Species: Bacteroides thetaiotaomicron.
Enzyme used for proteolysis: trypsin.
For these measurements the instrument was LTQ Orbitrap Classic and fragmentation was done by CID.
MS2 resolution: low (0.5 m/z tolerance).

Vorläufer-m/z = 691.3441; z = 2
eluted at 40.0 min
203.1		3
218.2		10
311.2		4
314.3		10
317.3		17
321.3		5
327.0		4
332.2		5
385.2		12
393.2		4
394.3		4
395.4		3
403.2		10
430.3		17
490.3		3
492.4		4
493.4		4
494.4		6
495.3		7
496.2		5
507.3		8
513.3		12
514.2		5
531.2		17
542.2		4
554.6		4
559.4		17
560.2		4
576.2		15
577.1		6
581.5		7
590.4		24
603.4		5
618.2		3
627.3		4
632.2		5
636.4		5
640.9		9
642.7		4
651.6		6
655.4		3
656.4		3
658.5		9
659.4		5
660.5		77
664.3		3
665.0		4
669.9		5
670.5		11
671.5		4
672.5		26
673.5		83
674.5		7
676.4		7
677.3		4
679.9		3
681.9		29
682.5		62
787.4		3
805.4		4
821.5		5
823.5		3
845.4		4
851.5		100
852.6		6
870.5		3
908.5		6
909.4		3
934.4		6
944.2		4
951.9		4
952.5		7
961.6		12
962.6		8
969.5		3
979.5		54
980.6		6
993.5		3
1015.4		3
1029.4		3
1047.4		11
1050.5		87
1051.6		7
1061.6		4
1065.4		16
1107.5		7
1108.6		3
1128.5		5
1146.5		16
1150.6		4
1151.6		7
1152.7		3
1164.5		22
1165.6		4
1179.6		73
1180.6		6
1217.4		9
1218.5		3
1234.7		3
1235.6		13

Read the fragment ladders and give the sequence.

The uncharged mass of the precursor at m/z 691.3441 (2+) is 1380.674 Da.

Here is the y series, read from the C-terminus and starting from water plus a proton (19.018):
y2 218.2: +199.2 = possibly A + K/Q
y3 317.3: +99.1 = V
y4 430.3: +113.0 = L/I
y5 559.4: +129.1 = E
y7 851.5: +292.1 = possibly E + Y
y8 979.5: +128.0 = K/Q
y9 1050.5: +71.0 = A
y10 1179.6: +129.1 = E
Last y -> MH+ (whole peptide): 202.1 = possibly A + M, or C + V, or D + S, or T + T

b ladder, read from the N-terminal end, beginning with a proton (1.007):
b2 203.1: +202.1 = possibly A + M, or C + V, or D + S, or T + T
b3 332.2: +129.1 = E
b4 403.2: +71.0 = A
b5 531.2: +128.0 = K/Q
b 952.5: +421.3 = a stretch that the mass alone does not identify
b 1065.4: +112.9 = L/I
b 1164.5: +99.1 = V
b 1235.6: +71.1 = A
MH+ - H2O - last b ion: 128.1 = K/Q

These steps get as far as <gap 202.1>EA(K/Q)<gap 292.1>ELVA(K/Q), leaving the gaps open. Mass does not tell L from I, so L stands for either.

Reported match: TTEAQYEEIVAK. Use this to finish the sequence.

TT accounts for the 202.1 gap (calc. 202.095).
YE accounts for the 292.1 gap (calc. 292.106).
Its calculated mass is 1380.677 Da, and the precursor gives 1380.674.

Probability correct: 99%
What each peak is: 218.2 is y2, 317.3 is y3, 430.3 is y4, 559.4 is y5, 851.5 is y7, 979.5 is y8, 1050.5 is y9, 1179.6 is y10, 590.4 is y10++, 640.9 is y11++, 203.1 is b2, 332.2 is b3, 403.2 is b4, 531.2 is b5, 952.5 is b8, 1065.4 is b9, 1164.5 is b10, 1235.6 is b11, 961.6 is y8-H2O, 314.3 is b3-H2O, 385.2 is b4-H2O, 513.3 is b5-H2O, 676.4 is b6-H2O, 805.4 is b7-H2O, 934.4 is b8-H2O, 1047.4 is b9-H2O, 1146.5 is b10-H2O, 682.5 is prec-H2O++, 852.6 is y7 iso1, 962.6 is y8-H2O iso1, 980.6 is y8 iso1, 1051.6 is y9 iso1, 1165.6 is b10 iso1, 1180.6 is y10 iso1